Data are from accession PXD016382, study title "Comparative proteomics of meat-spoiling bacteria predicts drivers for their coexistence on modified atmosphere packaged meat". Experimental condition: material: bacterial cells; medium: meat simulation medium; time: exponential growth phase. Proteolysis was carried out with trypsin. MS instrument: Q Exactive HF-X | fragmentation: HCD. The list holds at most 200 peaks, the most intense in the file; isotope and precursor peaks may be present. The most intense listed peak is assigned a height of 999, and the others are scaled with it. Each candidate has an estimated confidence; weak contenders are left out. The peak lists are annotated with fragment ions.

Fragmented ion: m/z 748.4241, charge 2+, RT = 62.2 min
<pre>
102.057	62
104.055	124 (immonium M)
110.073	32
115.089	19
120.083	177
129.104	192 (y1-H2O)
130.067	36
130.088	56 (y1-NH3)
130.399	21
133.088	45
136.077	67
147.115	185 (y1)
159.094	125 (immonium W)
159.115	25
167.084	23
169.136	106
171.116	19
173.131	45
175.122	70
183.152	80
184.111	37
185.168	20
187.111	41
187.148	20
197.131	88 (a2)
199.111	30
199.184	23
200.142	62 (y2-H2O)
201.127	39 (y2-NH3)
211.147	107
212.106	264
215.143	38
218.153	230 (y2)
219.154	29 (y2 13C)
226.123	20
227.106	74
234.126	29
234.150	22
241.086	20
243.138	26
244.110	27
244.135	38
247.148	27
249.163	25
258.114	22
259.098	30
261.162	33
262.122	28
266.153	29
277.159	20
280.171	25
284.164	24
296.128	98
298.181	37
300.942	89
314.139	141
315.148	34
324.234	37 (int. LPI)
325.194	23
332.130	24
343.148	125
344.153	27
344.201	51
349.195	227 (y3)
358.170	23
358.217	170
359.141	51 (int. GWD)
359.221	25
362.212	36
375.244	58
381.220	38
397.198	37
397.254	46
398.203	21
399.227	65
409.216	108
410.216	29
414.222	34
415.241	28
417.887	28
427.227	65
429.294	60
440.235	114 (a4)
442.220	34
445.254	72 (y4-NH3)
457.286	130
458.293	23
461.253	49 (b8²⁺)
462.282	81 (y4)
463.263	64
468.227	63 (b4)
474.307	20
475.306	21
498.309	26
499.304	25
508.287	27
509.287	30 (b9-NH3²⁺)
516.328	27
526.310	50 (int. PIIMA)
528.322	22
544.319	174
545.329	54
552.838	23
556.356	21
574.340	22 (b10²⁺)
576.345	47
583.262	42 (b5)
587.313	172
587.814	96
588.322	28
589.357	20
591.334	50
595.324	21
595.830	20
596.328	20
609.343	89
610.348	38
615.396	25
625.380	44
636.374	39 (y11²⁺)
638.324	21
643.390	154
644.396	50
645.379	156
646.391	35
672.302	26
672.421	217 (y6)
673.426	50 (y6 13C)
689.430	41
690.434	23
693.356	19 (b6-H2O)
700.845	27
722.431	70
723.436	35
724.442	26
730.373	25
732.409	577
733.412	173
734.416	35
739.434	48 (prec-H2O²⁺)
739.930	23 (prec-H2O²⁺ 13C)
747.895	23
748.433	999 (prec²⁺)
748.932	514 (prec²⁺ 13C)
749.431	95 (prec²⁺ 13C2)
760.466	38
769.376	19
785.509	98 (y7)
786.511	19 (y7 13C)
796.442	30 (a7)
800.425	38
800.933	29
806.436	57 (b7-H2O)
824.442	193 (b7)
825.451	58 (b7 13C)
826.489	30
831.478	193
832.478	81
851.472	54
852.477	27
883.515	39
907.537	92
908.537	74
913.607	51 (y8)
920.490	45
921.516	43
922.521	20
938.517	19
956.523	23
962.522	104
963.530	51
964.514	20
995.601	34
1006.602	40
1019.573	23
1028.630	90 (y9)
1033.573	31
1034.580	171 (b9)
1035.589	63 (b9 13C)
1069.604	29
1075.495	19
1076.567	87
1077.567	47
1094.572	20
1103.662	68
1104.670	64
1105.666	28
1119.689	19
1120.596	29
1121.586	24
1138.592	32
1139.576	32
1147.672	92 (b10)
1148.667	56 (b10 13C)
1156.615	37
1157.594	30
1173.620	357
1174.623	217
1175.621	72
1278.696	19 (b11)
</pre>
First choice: (-17.03)-QLGWDKLPIIMAK
Estimated probability: 0.90
Formula: C71H114N16O17S; Calculated mass: 1494.8269 Da; Precursor error: +4.5 ppm; Intensity explained: 36%; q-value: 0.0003; Order not fixed by the main ion series: Q1-L2, G3-W4
Probable second peptide in the scan: VSPLFVPESIPNMVSGNVSLR [z=3] - y1 175.122, b2 187.111, b3 284.164, y3 375.244, b4 397.254, y4 474.307, b5 544.319, b6 643.390, y6 645.379, y7 732.409, y8 831.478, b9 956.523, y9 962.522, b10 1069.604, y10 1076.567, y11 1173.620